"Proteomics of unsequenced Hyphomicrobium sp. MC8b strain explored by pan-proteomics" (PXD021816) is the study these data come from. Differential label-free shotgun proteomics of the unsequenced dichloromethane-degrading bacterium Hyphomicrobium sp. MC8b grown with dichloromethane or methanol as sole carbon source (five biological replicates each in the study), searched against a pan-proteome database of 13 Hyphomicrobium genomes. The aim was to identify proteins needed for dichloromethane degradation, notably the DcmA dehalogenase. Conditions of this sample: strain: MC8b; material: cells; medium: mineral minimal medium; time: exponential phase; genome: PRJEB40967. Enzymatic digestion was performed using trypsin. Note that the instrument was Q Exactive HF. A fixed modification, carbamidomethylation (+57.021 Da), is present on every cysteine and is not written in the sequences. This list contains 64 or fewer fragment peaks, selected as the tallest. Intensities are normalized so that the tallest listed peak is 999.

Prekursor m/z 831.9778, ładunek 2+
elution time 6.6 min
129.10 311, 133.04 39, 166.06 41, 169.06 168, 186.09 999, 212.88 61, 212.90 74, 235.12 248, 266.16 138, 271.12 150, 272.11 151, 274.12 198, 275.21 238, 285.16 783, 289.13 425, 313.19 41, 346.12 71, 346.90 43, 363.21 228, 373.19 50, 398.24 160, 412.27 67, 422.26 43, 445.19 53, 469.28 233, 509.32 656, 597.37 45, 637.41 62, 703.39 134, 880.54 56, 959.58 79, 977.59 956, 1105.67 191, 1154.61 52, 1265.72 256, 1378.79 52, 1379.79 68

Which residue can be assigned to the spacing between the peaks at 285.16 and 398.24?
Observed 113.08, residue mass 113.08, matched to leucine or isoleucine (L/I).

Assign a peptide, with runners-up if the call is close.
1. GQVLCKPGSVKPHKK [very high, 99%]

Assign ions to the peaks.
129.10,y1-H2O+
133.04,immonium C(cam)
169.06,b2-NH3+
186.09,b2+
235.12,int. PH
266.16,int. HK
274.12,int. LC
275.21,y2+
285.16,b3+
289.13,int. CK
363.21,int. KPH
373.19,int. VLC
398.24,b4+
412.27,y3+
469.28,int. PGSVK
509.32,y4+
637.41,y5+
880.54,y8+
959.58,y9-H2O+
977.59,y9+
1265.72,y11+
1378.79,y12+
1379.79,y12+ 13C

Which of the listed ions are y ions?
y2, y3, y4, y5, y8, y9, y11 and y12.

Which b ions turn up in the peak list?
b2, b3 and b4.

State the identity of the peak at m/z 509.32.
The annotation at m/z 509.32 is y4+, which stands for the last 4 residues (PHKK), charge 1+.

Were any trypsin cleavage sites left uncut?
The peptide has 1, after K14.